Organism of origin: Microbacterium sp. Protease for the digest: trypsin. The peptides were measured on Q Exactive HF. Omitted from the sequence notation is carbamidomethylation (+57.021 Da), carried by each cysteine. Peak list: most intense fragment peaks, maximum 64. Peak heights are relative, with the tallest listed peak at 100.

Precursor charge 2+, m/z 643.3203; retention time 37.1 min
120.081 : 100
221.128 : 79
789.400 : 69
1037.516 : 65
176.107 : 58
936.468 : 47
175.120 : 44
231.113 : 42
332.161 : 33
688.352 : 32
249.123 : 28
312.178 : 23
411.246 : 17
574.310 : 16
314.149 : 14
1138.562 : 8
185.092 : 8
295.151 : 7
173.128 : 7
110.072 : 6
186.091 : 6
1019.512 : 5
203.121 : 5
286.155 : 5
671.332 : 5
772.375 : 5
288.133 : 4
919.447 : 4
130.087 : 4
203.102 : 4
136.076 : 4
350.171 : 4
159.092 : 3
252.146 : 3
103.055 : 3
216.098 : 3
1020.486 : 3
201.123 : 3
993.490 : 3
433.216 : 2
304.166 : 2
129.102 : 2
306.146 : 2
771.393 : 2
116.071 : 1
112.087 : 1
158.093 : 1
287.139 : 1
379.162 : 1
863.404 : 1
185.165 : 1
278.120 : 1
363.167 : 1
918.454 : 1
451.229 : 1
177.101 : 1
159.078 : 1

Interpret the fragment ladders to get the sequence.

Charge 2+ and m/z 643.3203 put the neutral mass of the precursor at 1284.626 Da.

y-ion ladder, read starting at the C-terminus, from H2O plus a proton (19.018):
y1 175.120: +156.102 = R
y2 312.178: +137.058 = H
y3 411.246: +99.068 = V
y4 574.310: +163.064 = Y
y5 688.352: +114.042 = N
y6 789.400: +101.048 = T
y7 936.468: +147.068 = F
y8 1037.516: +101.048 = T
y9 1138.562: +101.046 = T
Beyond the last y ion, up to the whole peptide (MH+): 147.07 = F

b series (read from the N-terminus; start 1.007, a proton):
b2 249.123: +248.116 = a gap that fits F + T (order open)
b3 350.171: +101.048 = T

Peptide: FTTFTNYVHR | calculated mass: 1284.625 Da.

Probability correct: 0.99
Fragment assignments:
y1 175.12
y2 312.18
y3 411.25
y4 574.31
y5 688.35
y6 789.40
y7 936.47
y8 1037.52
y9 1138.56
b2 249.12
b3 350.17
y1-NH3 158.09
y2-NH3 295.15
y5-NH3 671.33
y6-H2O 771.39
y6-NH3 772.38
y7-H2O 918.45
y7-NH3 919.45
y8-H2O 1019.51
y8-NH3 1020.49
b2-H2O 231.11
b3-H2O 332.16
a2 221.13
int. TT-H2O 185.09
int. TT 203.10
int. TN 216.10
int. FTN 363.17
int. TNY 379.16
imm. H 110.07
imm. R-NH3 112.09
imm. F 120.08
imm. Y 136.08